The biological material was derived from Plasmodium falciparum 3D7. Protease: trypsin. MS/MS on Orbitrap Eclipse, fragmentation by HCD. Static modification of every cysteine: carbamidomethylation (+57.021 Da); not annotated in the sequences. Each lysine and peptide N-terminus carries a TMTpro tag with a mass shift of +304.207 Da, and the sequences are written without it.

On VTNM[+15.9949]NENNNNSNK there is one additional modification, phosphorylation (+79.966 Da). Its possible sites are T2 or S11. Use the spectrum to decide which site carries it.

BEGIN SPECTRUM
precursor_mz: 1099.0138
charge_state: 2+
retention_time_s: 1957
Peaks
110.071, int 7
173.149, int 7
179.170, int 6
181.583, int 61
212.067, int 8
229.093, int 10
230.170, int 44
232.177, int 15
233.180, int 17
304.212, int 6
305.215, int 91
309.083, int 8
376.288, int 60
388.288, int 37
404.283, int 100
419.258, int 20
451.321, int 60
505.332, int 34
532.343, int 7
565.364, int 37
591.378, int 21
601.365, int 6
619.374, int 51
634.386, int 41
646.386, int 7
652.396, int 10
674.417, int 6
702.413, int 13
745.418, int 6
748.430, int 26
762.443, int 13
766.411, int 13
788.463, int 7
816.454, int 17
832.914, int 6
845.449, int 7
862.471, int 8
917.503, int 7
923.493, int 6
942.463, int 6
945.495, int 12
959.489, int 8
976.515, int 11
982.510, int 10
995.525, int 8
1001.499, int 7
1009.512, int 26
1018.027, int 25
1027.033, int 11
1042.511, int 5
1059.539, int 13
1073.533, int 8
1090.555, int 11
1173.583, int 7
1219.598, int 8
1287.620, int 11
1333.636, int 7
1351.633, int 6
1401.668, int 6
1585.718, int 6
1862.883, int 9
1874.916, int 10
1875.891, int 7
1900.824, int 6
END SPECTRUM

S11 bears the modification, and the peptide is VTNM[+15.9949]NENNNNS[+79.9663]NK. ion(s): b2 at 505.332, b3 at 619.374 and b4 at 766.411 | fits: S11 | does not fit: T2.

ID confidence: almost certain, 99%
Explained peaks: 404.283 is b1, 305.215 is whole tag, 376.288 is a1, 451.321 is y1, 619.374 is b3, 634.386 is y3-H3PO4, 565.364 is y2, 505.332 is b2, 748.430 is y4-H3PO4, 591.378 is a3, 816.454 is b5-CH4SO, 702.413 is b4-CH4SO, 1059.539 is b7-CH4SO, 766.411 is b4, 945.495 is b6-CH4SO, 976.515 is y6-H3PO4, 1287.620 is b9-CH4SO, 1090.555 is y7-H3PO4, 229.093 is int(NN), 862.471 is y5-H3PO4, 1219.598 is y8-H3PO4, 1173.583 is b8-CH4SO, 601.365 is b3-H2O, 1401.668 is b10-CH4SO, 1351.633 is b9